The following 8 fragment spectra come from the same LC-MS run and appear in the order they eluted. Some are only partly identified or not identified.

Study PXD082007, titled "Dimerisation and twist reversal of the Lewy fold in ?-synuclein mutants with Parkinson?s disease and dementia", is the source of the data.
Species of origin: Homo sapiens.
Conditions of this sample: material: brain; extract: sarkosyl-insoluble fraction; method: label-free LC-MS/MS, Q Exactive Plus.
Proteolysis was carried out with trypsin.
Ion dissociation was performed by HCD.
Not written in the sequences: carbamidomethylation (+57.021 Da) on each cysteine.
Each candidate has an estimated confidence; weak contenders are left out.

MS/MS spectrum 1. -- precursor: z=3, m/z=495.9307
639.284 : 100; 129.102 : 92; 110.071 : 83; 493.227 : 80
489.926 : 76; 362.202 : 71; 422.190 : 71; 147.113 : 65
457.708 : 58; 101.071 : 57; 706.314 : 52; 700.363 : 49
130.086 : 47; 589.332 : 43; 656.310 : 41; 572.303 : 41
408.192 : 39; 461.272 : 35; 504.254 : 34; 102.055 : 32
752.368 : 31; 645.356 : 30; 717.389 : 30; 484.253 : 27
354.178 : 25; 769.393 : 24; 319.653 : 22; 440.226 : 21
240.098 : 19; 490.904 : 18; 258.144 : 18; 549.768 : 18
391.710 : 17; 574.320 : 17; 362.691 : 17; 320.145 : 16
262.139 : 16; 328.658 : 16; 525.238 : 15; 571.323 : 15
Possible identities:
1) QQRENIQQVSQK - confident, 99%
Molecular formula: C60H104N22O22
Matched intensity: 66%
Marked peaks:
639.284 : 100 b5-NH3; 129.102 : 92 y1-H2O; 110.071 : 83 n/a; 493.227 : 80 n/a
489.926 : 76 p-H2O+++; 362.202 : 71 y3; 422.190 : 71 n/a; 147.113 : 65 y1
457.708 : 58 n/a; 101.071 : 57 a1; 706.314 : 52 n/a; 700.363 : 49 y6-NH3
130.086 : 47 y1-NH3; 589.332 : 43 y5; 656.310 : 41 b5; 572.303 : 41 y5-NH3
408.192 : 39 n/a; 461.272 : 35 y4; 504.254 : 34 b8-H2O++; 102.055 : 32 imm E
752.368 : 31 b6-NH3; 645.356 : 30 n/a; 717.389 : 30 y6; 484.253 : 27 NIQQ internal
354.178 : 25 n/a; 769.393 : 24 b6; 319.653 : 22 b5-H2O++; 440.226 : 21 b7-H2O++
240.098 : 19 b2-NH3; 490.904 : 18 n/a; 258.144 : 18 y2-NH3; 549.768 : 18 n/a
391.710 : 17 n/a; 574.320 : 17 n/a; 362.691 : 17 n/a; 320.145 : 16 b5-NH3++
262.139 : 16 n/a; 328.658 : 16 b5++; 525.238 : 15 b4-NH3; 571.323 : 15 y5-H2O

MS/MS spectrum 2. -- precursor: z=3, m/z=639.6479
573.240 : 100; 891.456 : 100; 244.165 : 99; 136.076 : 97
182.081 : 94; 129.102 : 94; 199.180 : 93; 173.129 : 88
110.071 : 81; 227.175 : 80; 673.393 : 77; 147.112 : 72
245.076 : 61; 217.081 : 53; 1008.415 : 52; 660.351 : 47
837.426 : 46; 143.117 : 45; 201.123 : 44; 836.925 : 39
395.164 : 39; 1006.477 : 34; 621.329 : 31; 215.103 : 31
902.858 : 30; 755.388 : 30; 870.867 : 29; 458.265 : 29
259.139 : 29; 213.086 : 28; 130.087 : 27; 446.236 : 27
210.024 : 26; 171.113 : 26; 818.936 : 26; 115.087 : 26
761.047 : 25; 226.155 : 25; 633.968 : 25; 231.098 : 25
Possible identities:
1) DEYACRVNHVTLSQPK - fairly confident, 90%
Molecular formula: C81H129N25O27S
Matched intensity: 53%
Marked peaks:
573.240 : 100 b9++; 891.456 : 100 n/a; 244.165 : 99 y2; 136.076 : 97 imm Y
182.081 : 94 n/a; 129.102 : 94 y1-H2O; 199.180 : 93 n/a; 173.129 : 88 VT-CO internal
110.071 : 81 imm H; 227.175 : 80 n/a; 673.393 : 77 y6; 147.112 : 72 y1
245.076 : 61 b2; 217.081 : 53 a2; 1008.415 : 52 b8; 660.351 : 47 n/a
837.426 : 46 y14++ isotope; 143.117 : 45 n/a; 201.123 : 44 VT internal; 836.925 : 39 y14++
395.164 : 39 n/a; 1006.477 : 34 n/a; 621.329 : 31 n/a; 215.103 : 31 n/a
902.858 : 30 n/a; 755.388 : 30 n/a; 870.867 : 29 n/a; 458.265 : 29 n/a
259.139 : 29 n/a; 213.086 : 28 n/a; 130.087 : 27 y1-NH3; 446.236 : 27 n/a
210.024 : 26 n/a; 171.113 : 26 n/a; 818.936 : 26 n/a; 115.087 : 26 n/a
761.047 : 25 n/a; 226.155 : 25 y2-H2O; 633.968 : 25 p-NH3+++; 231.098 : 25 n/a

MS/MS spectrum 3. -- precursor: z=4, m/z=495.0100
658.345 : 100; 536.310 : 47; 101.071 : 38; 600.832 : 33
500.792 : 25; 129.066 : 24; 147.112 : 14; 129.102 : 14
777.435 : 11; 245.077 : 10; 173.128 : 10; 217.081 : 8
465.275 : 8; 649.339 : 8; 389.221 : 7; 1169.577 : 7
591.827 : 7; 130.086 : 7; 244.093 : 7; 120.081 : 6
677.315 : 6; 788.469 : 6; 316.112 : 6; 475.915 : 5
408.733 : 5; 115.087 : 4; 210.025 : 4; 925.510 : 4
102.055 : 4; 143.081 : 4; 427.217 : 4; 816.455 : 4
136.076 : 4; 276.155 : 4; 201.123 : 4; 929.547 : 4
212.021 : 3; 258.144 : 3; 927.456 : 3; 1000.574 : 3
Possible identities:
1) AAPTEVLSMTAQPGPGHGKK - tentative, 60%
2) something else - tentative, 40%
Marked peaks:
658.345 : 100 n/a; 536.310 : 47 n/a; 101.071 : 38 imm Q; 600.832 : 33 n/a
500.792 : 25 n/a; 129.066 : 24 n/a; 147.112 : 14 y1; 129.102 : 14 y1-H2O
777.435 : 11 y8; 245.077 : 10 n/a; 173.128 : 10 n/a; 217.081 : 8 n/a
465.275 : 8 n/a; 649.339 : 8 n/a; 389.221 : 7 y8++; 1169.577 : 7 n/a
591.827 : 7 n/a; 130.086 : 7 y1-NH3; 244.093 : 7 n/a; 120.081 : 6 n/a
677.315 : 6 n/a; 788.469 : 6 n/a; 316.112 : 6 n/a; 475.915 : 5 n/a
408.733 : 5 n/a; 115.087 : 4 a2; 210.025 : 4 n/a; 925.510 : 4 n/a
102.055 : 4 imm E; 143.081 : 4 b2; 427.217 : 4 n/a; 816.455 : 4 n/a
136.076 : 4 n/a; 276.155 : 4 n/a; 201.123 : 4 n/a; 929.547 : 4 n/a
212.021 : 3 n/a; 258.144 : 3 n/a; 927.456 : 3 n/a; 1000.574 : 3 n/a

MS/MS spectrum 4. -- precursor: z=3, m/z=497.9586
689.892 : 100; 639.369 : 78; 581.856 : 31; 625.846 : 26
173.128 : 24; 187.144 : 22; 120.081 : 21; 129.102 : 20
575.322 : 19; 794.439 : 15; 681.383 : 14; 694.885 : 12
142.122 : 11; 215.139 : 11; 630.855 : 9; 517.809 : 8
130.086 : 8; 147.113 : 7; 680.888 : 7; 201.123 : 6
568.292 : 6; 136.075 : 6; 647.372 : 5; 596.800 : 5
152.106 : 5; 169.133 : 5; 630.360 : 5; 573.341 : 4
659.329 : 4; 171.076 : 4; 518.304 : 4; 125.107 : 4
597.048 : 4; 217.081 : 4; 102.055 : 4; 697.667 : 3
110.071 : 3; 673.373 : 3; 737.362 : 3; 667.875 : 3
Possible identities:
1) LTDSVLRSFRVAK - fairly confident, 90%
Molecular formula: C66H114N20O19
Matched intensity: 65%
Marked peaks:
689.892 : 100 y12++; 639.369 : 78 y11++; 581.856 : 31 y10++; 625.846 : 26 n/a
173.128 : 24 n/a; 187.144 : 22 a2; 120.081 : 21 imm F; 129.102 : 20 y1-H2O
575.322 : 19 n/a; 794.439 : 15 n/a; 681.383 : 14 y12-NH3++; 694.885 : 12 n/a
142.122 : 11 n/a; 215.139 : 11 b2; 630.855 : 9 y11-NH3++; 517.809 : 8 n/a
130.086 : 8 y1-NH3; 147.113 : 7 y1; 680.888 : 7 y12-H2O++; 201.123 : 6 y2-NH3
568.292 : 6 n/a; 136.075 : 6 n/a; 647.372 : 5 n/a; 596.800 : 5 n/a
152.106 : 5 n/a; 169.133 : 5 n/a; 630.360 : 5 y11-H2O++; 573.341 : 4 y10-NH3++
659.329 : 4 n/a; 171.076 : 4 n/a; 518.304 : 4 n/a; 125.107 : 4 n/a
597.048 : 4 n/a; 217.081 : 4 TD internal; 102.055 : 4 n/a; 697.667 : 3 n/a
110.071 : 3 n/a; 673.373 : 3 n/a; 737.362 : 3 n/a; 667.875 : 3 n/a

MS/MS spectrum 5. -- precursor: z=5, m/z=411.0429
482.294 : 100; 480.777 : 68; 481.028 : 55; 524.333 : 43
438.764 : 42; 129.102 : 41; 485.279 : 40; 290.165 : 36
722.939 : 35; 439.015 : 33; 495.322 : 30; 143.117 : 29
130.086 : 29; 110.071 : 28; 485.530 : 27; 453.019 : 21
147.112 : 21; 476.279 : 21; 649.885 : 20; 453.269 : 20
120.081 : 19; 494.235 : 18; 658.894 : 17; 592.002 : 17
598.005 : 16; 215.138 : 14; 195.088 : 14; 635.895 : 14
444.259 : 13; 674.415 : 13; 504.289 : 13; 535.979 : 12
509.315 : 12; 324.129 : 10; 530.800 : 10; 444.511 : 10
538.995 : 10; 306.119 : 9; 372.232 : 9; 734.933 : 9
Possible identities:
1) LEGHGLPANLPRRLVPPSK - fairly confident, 90%
Molecular formula: C92H155N29O24
Matched intensity: 33%
Marked peaks:
482.294 : 100 y13+++; 480.777 : 68 n/a; 481.028 : 55 n/a; 524.333 : 43 n/a
438.764 : 42 n/a; 129.102 : 41 y1-H2O; 485.279 : 40 n/a; 290.165 : 36 n/a
722.939 : 35 y13++; 439.015 : 33 n/a; 495.322 : 30 n/a; 143.117 : 29 n/a
130.086 : 29 y1-NH3; 110.071 : 28 imm H; 485.530 : 27 n/a; 453.019 : 21 n/a
147.112 : 21 y1; 476.279 : 21 n/a; 649.885 : 20 n/a; 453.269 : 20 n/a
120.081 : 19 n/a; 494.235 : 18 b5; 658.894 : 17 n/a; 592.002 : 17 n/a
598.005 : 16 n/a; 215.138 : 14 a2; 195.088 : 14 n/a; 635.895 : 14 n/a
444.259 : 13 n/a; 674.415 : 13 y12++; 504.289 : 13 n/a; 535.979 : 12 n/a
509.315 : 12 n/a; 324.129 : 10 EGH internal; 530.800 : 10 n/a; 444.511 : 10 n/a
538.995 : 10 y15+++; 306.119 : 9 EGH-H2O internal; 372.232 : 9 n/a; 734.933 : 9 n/a

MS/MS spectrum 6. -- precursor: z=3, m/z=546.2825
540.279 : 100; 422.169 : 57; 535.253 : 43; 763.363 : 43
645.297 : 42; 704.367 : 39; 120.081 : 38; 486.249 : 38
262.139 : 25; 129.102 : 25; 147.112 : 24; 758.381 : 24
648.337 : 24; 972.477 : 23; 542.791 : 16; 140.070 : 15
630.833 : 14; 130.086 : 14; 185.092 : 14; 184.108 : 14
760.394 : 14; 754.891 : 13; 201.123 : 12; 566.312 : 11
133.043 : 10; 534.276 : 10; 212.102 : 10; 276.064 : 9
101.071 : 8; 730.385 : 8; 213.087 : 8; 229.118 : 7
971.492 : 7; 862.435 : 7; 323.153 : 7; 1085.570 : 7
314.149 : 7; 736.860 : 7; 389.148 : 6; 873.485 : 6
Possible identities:
1) QTFERLVDIICDK - confident, 99%
Molecular formula: C71H117N19O23S
Matched intensity: 89%
Marked peaks:
540.279 : 100 p-H2O+++; 422.169 : 57 y3; 535.253 : 43 y4; 763.363 : 43 y6
645.297 : 42 b5-NH3; 704.367 : 39 y11++; 120.081 : 38 imm F; 486.249 : 38 b8-H2O++
262.139 : 25 y2; 129.102 : 25 y1-H2O; 147.112 : 24 y1; 758.381 : 24 b6-NH3
648.337 : 24 y5; 972.477 : 23 b8-NH3; 542.791 : 16 b9-H2O++; 140.070 : 15 n/a
630.833 : 14 y10++; 130.086 : 14 y1-NH3; 185.092 : 14 n/a; 184.108 : 14 n/a
760.394 : 14 n/a; 754.891 : 13 y12++; 201.123 : 12 DI-CO internal; 566.312 : 11 y9++
133.043 : 10 imm C(cam); 534.276 : 10 n/a; 212.102 : 10 b2-H2O; 276.064 : 9 CD internal
101.071 : 8 a1; 730.385 : 8 n/a; 213.087 : 8 b2-NH3; 229.118 : 7 DI internal
971.492 : 7 b8-H2O; 862.435 : 7 y7; 323.153 : 7 b5-NH3++; 1085.570 : 7 b9-NH3
314.149 : 7 n/a; 736.860 : 7 b12-H2O++; 389.148 : 6 ICD internal; 873.485 : 6 n/a

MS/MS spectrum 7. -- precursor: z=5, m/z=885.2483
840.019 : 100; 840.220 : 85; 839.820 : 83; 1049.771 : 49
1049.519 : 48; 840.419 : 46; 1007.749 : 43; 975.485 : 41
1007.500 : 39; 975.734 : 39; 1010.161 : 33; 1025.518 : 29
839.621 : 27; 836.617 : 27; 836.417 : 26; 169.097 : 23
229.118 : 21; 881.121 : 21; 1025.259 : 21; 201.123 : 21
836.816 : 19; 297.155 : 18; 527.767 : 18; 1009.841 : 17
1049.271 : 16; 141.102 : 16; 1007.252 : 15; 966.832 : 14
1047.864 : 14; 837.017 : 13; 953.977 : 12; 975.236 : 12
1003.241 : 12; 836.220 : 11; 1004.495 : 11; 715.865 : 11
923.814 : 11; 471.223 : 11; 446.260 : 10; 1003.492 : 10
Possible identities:
1) LDPAQSASRENLLEEQGSIALRQEQIDNQYHSLLELGEK - tentative, 60%
2) something else - tentative, 40%
Marked peaks:
840.019 : 100 y37^5 2nd isotope; 840.220 : 85 y37^5 3rd isotope; 839.820 : 83 y37^5 isotope; 1049.771 : 49 n/a
1049.519 : 48 n/a; 840.419 : 46 n/a; 1007.749 : 43 n/a; 975.485 : 41 n/a
1007.500 : 39 n/a; 975.734 : 39 n/a; 1010.161 : 33 n/a; 1025.518 : 29 n/a
839.621 : 27 y37^5; 836.617 : 27 n/a; 836.417 : 26 b23+++; 169.097 : 23 n/a
229.118 : 21 b2; 881.121 : 21 y23+++; 1025.259 : 21 n/a; 201.123 : 21 a2
836.816 : 19 n/a; 297.155 : 18 n/a; 527.767 : 18 n/a; 1009.841 : 17 y26+++
1049.271 : 16 n/a; 141.102 : 16 n/a; 1007.252 : 15 n/a; 966.832 : 14 y25+++
1047.864 : 14 n/a; 837.017 : 13 n/a; 953.977 : 12 n/a; 975.236 : 12 n/a
1003.241 : 12 n/a; 836.220 : 11 n/a; 1004.495 : 11 n/a; 715.865 : 11 y12++
923.814 : 11 y24+++; 471.223 : 11 n/a; 446.260 : 10 y4; 1003.492 : 10 n/a

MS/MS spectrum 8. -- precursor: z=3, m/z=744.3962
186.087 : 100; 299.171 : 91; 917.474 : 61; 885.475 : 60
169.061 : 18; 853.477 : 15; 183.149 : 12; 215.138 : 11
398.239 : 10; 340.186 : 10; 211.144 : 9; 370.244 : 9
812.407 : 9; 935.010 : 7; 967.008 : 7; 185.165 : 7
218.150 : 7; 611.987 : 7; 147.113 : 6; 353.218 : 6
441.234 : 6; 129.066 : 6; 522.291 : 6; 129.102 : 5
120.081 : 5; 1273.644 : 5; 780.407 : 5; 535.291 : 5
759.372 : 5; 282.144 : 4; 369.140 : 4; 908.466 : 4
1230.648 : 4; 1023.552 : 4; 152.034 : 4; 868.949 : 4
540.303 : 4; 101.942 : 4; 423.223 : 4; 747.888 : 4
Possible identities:
1) GQLVPLETVLDM[Oxidation]LRDAM[Oxidation]VAK - fairly confident, 90%
Molecular formula: C96H167N25O31S2
Matched intensity: 84%
Marked peaks:
186.087 : 100 b2; 299.171 : 91 b3; 917.474 : 61 y16++; 885.475 : 60 y16-CH4SO++
169.061 : 18 b2-NH3; 853.477 : 15 n/a; 183.149 : 12 PL-CO internal; 215.138 : 11 n/a
398.239 : 10 b4; 340.186 : 10 PLE internal; 211.144 : 9 PL internal; 370.244 : 9 a4
812.407 : 9 y14++; 935.010 : 7 y17-CH4SO++; 967.008 : 7 y17++; 185.165 : 7 n/a
218.150 : 7 y2; 611.987 : 7 n/a; 147.113 : 6 y1; 353.218 : 6 n/a
441.234 : 6 PLET internal; 129.066 : 6 n/a; 522.291 : 6 n/a; 129.102 : 5 y1-H2O
120.081 : 5 n/a; 1273.644 : 5 n/a; 780.407 : 5 y14-CH4SO++; 535.291 : 5 y5
759.372 : 5 n/a; 282.144 : 4 b3-NH3; 369.140 : 4 n/a; 908.466 : 4 y16-H2O++
1230.648 : 4 y11-CH4SO; 1023.552 : 4 y18++; 152.034 : 4 n/a; 868.949 : 4 y15++
540.303 : 4 PLETV internal; 101.942 : 4 n/a; 423.223 : 4 n/a; 747.888 : 4 y13++